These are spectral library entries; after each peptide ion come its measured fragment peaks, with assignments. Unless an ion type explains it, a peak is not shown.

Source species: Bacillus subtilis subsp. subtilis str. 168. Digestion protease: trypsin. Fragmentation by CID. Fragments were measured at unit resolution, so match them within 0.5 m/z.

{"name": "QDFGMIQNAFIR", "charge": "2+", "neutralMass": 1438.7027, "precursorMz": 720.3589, "data": [[244.11, 0.19, "b2"], [288.18, 0.03, "y2"], [391.24, 0.04, "b3"], [431.15, 0.13, "b4-NH3"], [435.30, 0.12, "y3"], [506.36, 0.07, "y4"], [562.19, 0.15, "b5-NH3"], [579.30, 0.06, "b5"], [598.95, 0.07, "y10++"], [620.43, 0.14, "y5"], [675.34, 0.08, "b6-NH3"], [692.31, 0.08, "b6"], [711.43, 1.00, "p-H2O++"], [748.50, 0.35, "y6"], [861.57, 0.32, "y7"], [988.54, 0.06, "b9-NH3"], [992.57, 0.05, "y8"], [1049.72, 0.12, "y9"], [1135.58, 0.04, "b10-NH3"], [1178.73, 0.03, "y10-H2O"], [1196.74, 0.36, "y10"]]}
How sure: 0.99

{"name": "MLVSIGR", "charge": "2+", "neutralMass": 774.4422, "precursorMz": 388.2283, "data": [[217.09, 0.32, "a2"], [232.12, 0.04, "y2"], [245.06, 0.42, "b2"], [344.19, 0.14, "b3"], [378.88, 0.16, "p-H2O++"], [431.38, 0.03, "b4"], [432.27, 0.32, "y4"], [526.32, 0.02, "b5-H2O"], [531.36, 1.00, "y5"], [532.38, 0.01, "y5 isotope"], [544.31, 0.02, "b5"], [644.41, 0.11, "y6"]]}
How sure: 0.99